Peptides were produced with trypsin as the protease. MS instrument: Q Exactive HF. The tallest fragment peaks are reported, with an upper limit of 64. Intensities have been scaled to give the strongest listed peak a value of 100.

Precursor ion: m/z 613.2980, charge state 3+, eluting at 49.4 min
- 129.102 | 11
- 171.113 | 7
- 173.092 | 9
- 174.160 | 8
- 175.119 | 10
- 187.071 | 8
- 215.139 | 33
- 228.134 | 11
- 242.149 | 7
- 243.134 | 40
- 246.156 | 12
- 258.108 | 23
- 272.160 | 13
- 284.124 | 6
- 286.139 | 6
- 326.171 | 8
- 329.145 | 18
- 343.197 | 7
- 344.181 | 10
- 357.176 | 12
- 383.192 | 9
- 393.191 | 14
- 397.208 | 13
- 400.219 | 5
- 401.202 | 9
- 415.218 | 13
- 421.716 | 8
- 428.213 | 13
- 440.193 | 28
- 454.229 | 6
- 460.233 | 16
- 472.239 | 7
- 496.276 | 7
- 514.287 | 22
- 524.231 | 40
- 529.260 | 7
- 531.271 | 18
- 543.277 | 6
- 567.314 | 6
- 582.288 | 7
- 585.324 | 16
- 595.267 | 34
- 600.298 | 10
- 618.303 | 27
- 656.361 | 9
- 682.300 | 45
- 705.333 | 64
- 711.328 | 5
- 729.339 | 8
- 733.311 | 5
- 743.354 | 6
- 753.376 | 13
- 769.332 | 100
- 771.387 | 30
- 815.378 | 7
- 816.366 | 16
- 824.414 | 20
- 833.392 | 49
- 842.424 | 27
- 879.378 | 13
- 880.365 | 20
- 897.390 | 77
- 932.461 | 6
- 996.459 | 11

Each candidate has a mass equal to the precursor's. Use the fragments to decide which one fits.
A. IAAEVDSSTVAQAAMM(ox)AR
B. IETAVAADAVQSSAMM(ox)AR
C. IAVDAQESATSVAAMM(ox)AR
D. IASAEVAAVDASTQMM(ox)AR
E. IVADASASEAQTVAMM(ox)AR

Candidate B, IETAVAADAVQSSAMM(ox)AR. Match counts for b and y ions: 5 for A, 17 for B, 6 for C, 7 for D and 5 for E.

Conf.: 95%
Interpreted peaks: int(AV) = 171.113; int(TA) = 173.092; y1 = 175.119; int(AD) = 187.071; a2 = 215.139; int(VQ) = 228.134; int(AVA) = 242.149; b2 = 243.134; y2 = 246.156; int(AAD) = 258.108; int(TAV) = 272.160; int(DAV) = 286.139; b3-H2O = 326.171; int(AADA) = 329.145; int(TAVA) = 343.197; b3 = 344.181; int(VAAD) = 357.176; y3 = 393.191; b4-H2O = 397.208; int(ETAV) = 401.202; b4 = 415.218; y8-H2O²⁺ = 440.193; y4-CH4SO = 460.233; b5-H2O = 496.276; b5 = 514.287; y4 = 524.231; y5-CH4SO = 531.271; b6-H2O = 567.314; b6 = 585.324; y5 = 595.267; y6-CH4SO = 618.303; b7 = 656.361; y6 = 682.300; y7-CH4SO = 705.333; b8-H2O = 753.376; y7 = 769.332; b8 = 771.387; b9-H2O = 824.414; y8-CH4SO = 833.392; b9 = 842.424; y8-H2O = 879.378; y8-NH3 = 880.365; y8 = 897.390; y9-CH4SO = 932.461; y9 = 996.459